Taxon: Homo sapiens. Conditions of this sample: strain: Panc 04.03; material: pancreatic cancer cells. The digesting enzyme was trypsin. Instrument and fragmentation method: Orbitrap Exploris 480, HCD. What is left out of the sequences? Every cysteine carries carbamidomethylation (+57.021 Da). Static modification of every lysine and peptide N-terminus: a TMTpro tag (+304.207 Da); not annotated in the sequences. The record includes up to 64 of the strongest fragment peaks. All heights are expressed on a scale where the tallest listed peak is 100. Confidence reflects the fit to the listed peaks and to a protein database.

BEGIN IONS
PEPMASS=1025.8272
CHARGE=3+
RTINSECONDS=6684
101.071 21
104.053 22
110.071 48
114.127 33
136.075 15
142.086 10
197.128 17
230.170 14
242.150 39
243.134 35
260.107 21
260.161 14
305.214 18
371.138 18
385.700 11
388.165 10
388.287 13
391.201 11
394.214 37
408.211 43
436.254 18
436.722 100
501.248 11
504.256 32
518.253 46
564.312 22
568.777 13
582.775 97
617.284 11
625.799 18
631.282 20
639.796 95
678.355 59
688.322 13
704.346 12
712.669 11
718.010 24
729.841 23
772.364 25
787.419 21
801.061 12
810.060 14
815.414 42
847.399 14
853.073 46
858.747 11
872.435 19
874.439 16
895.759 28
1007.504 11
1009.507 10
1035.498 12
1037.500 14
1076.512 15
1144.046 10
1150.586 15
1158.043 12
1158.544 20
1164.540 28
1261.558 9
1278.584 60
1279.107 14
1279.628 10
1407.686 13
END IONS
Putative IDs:
1. MQNHGYENPT(ph)YKYLEQMQI (low, 50%)
2. MQNHGYENPTY(ph)KYLEQMQI (low, 45%)
3. MQNHGYENPTYKY(ph)LEQMQI (very low, 5%)
Positional isomers that this scan does not fully resolve.
Source protein: Amyloid beta precursor like protein 2 (APLP2, Q06481); Taxon: Homo sapiens; Observed mass: 3074.460 Da
Explained peaks (first sequence): 101.07 is immonium Q, 104.05 is immonium M, 110.07 is immonium H, 136.08 is immonium Y, 242.15 is y2-18, 243.13 is y2-17, 260.11 is internal-QM, 260.16 is y2, 305.21 is intact tag, 388.17 is internal-QMQ, 391.20 is y3, 408.21 is b4^2, 436.25 is b1, 436.72 is b5^2, 501.25 is y4-18, 518.25 is b6^2, 564.31 is b2, 582.78 is b7^2, 639.80 is b8^2, 678.36 is b3, 688.32 is b9^2, 729.84 is b10-98^2, 787.42 is a4, 815.41 is b4, 872.44 is b5, 874.44 is internal-PT(ph)YK, 1007.50 is a6, 1035.50 is b6, 1037.50 is internal-PT(ph)YKY, 1076.51 is b12^2, 1150.59 is internal-PT(ph)YKYL, 1158.04 is b13^2, 1158.54 is b13^2+i, 1164.54 is b7, 1261.56 is b8-17, 1278.58 is b8, 1279.11 is b15^2